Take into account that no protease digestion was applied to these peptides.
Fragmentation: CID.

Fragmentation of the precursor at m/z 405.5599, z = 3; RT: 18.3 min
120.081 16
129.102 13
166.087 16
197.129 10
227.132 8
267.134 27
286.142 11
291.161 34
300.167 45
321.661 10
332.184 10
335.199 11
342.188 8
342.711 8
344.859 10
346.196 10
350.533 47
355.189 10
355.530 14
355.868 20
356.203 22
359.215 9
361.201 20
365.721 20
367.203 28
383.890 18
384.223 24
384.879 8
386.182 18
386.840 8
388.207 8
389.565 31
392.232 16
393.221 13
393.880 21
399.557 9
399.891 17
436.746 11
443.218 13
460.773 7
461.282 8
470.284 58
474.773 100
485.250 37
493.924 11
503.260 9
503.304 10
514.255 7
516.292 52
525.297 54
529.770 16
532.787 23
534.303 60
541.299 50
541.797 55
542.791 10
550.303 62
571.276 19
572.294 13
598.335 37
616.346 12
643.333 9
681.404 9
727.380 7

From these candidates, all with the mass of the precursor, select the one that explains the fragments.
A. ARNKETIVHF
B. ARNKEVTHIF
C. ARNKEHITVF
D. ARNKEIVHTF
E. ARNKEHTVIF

D fits best. Match counts for b and y ions: 6 for A, 6 for B, 6 for C, 9 for D and 6 for E.

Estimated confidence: 99%
Peak assignments:
* 120.081 = F immonium
* 166.087 = y1+
* 227.132 = b4-NH3++
* 267.134 = y2+
* 291.161 = b5-H2O++
* 300.167 = b5++
* 342.188 = b3+
* 386.182 = y3-H2O+
* 399.557 = precursor-H2O+++
* 470.284 = b4+
* 474.773 = b8++
* 485.250 = y4-H2O+
* 503.260 = y4+
* 516.292 = b9-H2O++
* 525.297 = b9++
* 598.335 = y5-H2O+
* 616.346 = y5+
* 727.380 = y6-H2O+